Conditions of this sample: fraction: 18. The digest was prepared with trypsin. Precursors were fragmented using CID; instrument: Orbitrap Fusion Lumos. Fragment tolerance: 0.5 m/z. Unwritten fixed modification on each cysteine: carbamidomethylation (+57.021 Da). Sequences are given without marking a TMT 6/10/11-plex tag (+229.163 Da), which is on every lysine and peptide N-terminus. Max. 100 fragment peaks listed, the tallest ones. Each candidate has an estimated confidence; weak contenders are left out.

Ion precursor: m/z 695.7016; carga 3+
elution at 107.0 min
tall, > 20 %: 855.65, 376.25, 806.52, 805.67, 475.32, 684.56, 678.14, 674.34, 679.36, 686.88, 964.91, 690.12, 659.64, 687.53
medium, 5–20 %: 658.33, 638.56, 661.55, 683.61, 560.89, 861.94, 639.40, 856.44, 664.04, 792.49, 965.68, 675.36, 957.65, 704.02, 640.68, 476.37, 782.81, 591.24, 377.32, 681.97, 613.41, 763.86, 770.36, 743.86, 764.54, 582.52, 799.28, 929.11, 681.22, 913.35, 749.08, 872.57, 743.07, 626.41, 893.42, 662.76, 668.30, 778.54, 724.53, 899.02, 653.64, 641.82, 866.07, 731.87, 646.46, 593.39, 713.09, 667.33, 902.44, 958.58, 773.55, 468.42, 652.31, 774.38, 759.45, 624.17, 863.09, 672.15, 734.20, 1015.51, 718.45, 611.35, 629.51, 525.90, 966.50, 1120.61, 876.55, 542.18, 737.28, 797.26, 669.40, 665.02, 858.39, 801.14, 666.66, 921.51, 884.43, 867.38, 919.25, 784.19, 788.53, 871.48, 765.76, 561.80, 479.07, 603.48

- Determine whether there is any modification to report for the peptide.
  Yes. Modification entry: oxidation on M2.

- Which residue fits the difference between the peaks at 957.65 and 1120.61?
  Peak-to-peak difference 162.96; matches tyrosine (Y), residue mass 163.06.

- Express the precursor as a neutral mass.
  2084.083 Da = 3 × (m/z − 1.00728).

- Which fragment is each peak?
  m/z 376.25: y1
m/z 475.32: y2
m/z 661.55: y3
m/z 718.45: y4
m/z 591.24: b3
m/z 957.65: b7
m/z 1120.61: b8
m/z 560.89: b8++
m/z 684.56: b10++
m/z 855.65: b13++
m/z 805.67: y5 or y12++
m/z 377.32: y1 iso1
m/z 958.58: b7 iso1

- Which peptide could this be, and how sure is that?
  VM(+15.99)DVPGLYCSGWVK
Reliability: confident
Competing matches: none close

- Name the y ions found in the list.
  y1, y2, y3 and y4.

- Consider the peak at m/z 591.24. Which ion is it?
  At m/z 591.24: b3, corresponding to the first 3 residues (VMD), charge 1+.

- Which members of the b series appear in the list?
  b3, b7, b8, b10 and b13.

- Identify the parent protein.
  NADPH:adrenodoxin oxidoreductase, mitochondrial (FDXR, P22570), residues 387 to 400.